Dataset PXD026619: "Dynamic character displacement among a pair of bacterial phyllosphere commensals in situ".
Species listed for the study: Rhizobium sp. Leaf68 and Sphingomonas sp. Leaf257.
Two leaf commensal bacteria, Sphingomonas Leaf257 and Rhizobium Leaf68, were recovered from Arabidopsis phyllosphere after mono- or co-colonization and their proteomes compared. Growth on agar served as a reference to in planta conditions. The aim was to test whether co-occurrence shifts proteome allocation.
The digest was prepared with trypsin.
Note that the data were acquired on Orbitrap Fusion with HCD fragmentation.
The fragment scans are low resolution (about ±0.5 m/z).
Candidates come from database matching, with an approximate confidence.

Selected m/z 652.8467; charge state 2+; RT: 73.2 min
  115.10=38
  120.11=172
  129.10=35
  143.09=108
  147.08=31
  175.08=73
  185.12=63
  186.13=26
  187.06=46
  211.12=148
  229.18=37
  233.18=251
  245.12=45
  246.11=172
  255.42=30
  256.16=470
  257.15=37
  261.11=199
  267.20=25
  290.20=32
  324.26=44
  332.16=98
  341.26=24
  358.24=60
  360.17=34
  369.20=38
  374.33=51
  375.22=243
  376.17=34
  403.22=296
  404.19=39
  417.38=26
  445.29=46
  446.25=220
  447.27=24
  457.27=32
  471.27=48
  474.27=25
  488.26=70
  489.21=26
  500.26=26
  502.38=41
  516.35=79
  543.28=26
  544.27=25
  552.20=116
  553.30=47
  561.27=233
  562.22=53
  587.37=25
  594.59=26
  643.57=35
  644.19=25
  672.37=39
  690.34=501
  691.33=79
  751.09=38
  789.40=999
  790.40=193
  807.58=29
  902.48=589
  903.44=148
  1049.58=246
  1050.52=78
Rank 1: AALFIVEDAEAR
Match probability: 99%
Other candidates: none found
Mods: none
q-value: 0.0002
Precursor neutral mass: 1303.679 Da
What each peak is:
  115.10=38 a2
  120.11=172 imm. F
  129.10=35 ?
  143.09=108 b2
  147.08=31 ?
  175.08=73 y1
  185.12=63 ?
  186.13=26 ?
  187.06=46 ?
  211.12=148 ?
  229.18=37 y2-NH3
  233.18=251 ?
  245.12=45 ?
  246.11=172 y2
  255.42=30 ?
  256.16=470 b3
  257.15=37 ?
  261.11=199 ?
  267.20=25 ?
  290.20=32 ?
  324.26=44 ?
  332.16=98 ?
  341.26=24 ?
  358.24=60 y3-NH3
  360.17=34 ?
  369.20=38 ?
  374.33=51 ?
  375.22=243 y3
  376.17=34 y3 isotope
  403.22=296 b4
  404.19=39 b4 isotope
  417.38=26 ?
  445.29=46 ?
  446.25=220 y4
  447.27=24 y4 isotope
  457.27=32 ?
  471.27=48 ?
  474.27=25 ?
  488.26=70 a5
  489.21=26 ?
  500.26=26 ?
  502.38=41 ?
  516.35=79 b5
  543.28=26 y5-H2O
  544.27=25 ?
  552.20=116 ?
  553.30=47 ?
  561.27=233 y5
  562.22=53 y5 isotope
  587.37=25 a6
  594.59=26 ?
  643.57=35 ?
  644.19=25 ?
  672.37=39 y6-H2O
  690.34=501 y6
  691.33=79 y6 isotope
  751.09=38 ?
  789.40=999 y7
  790.40=193 y7 isotope
  807.58=29 ?
  902.48=589 y8
  903.44=148 y8 isotope
  1049.58=246 y9
  1050.52=78 y9 isotope